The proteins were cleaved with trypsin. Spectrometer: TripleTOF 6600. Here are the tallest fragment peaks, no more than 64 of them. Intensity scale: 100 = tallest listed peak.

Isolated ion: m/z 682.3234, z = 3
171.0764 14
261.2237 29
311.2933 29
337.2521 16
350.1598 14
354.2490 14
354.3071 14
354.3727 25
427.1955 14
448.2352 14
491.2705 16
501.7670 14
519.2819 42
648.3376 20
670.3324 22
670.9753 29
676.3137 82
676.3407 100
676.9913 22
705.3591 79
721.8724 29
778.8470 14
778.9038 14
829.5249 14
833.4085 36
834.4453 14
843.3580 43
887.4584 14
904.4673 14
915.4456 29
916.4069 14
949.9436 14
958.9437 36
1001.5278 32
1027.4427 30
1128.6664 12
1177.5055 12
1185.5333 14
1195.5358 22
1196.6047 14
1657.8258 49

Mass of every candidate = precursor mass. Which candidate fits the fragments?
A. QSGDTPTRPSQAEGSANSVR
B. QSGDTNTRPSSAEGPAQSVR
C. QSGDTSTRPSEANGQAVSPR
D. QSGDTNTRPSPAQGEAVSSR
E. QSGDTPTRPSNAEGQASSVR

QSGDTNTRPSPAQGEAVSSR, listed as D. Matched b and y ion counts: 5 for A, 7 for B, 4 for C, 12 for D and 9 for E.

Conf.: 0.99
Peak annotations: y4 at 448.2352 | y5 at 519.2819 | y6 at 648.3376 | precursor-H2O(3+) at 676.3137 | y7 at 705.3591 | y14(2+) at 721.8724 | y15(2+) at 778.9038 | y8 at 833.4085 | b8-NH3 at 843.3580 | y9 at 904.4673 | y18(2+) at 915.4456 | y19-H2O(2+) at 949.9436 | y19(2+) at 958.9437 | y10 at 1001.5278 | b10-NH3 at 1027.4427 | b12-NH3 at 1195.5358 | y16 at 1657.8258